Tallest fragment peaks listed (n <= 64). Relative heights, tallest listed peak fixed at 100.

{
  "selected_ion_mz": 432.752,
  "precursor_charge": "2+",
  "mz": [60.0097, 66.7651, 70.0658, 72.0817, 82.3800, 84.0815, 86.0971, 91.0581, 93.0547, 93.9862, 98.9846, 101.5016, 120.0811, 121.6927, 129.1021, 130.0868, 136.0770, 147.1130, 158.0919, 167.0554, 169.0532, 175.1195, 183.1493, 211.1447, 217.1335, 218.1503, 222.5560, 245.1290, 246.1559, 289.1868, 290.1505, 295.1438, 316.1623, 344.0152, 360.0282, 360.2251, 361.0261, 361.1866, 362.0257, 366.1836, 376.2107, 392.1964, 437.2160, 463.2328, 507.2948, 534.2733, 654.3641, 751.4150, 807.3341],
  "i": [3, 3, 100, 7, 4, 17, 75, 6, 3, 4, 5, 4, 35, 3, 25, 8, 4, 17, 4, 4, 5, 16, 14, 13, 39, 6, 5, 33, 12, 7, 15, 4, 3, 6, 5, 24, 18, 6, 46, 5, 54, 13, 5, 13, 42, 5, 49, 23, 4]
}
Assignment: LPFFAAAK
Reliability: firm
Modifications: none
Molecular formula: C44H65N9O9
Theoretical neutral mass: 863.4905 Da
Bonds covered: 7 of 7
Measured neutral mass: 863.489 Da
Peaks accounted for: immonium P at 70.0658, immonium L/I at 86.0971, y7^2 at 376.2107, y6 at 654.3641, y5 at 507.2948, int(PF-CO) at 217.1335, immonium F at 120.0811, int(PF) at 245.1290, y1-H2O at 129.1021, y4 at 360.2251, y7 at 751.4150, immonium K-NH3 at 84.0815, y1 at 147.1130, int(FAA) at 290.1505, a2 at 183.1493, int(PFFA) at 463.2328, b2 at 211.1447, int(PFF) at 392.1964, y1-NH3 at 130.0868, y3 at 289.1868, y2 at 218.1503, int(FAAA) at 361.1866, int(FFA) at 366.1836, int(PFFAA) at 534.2733, int(FFAA) at 437.2160, int(FF) at 295.1438

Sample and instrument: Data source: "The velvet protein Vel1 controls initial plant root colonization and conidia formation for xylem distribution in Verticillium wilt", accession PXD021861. The specimen is from Verticillium dahliae JR2. Recorded for this sample: strain: JR2; material: mycelium; medium: potato dextrose medium; time: 72 h growth; extract: GFP-Trap affinity pull-down. Proteolysis: trypsin. Which instrument? Q Exactive HF. These are deconvoluted peaks, so an ion of higher charge, the precursor included, can appear at its 1+ m/z.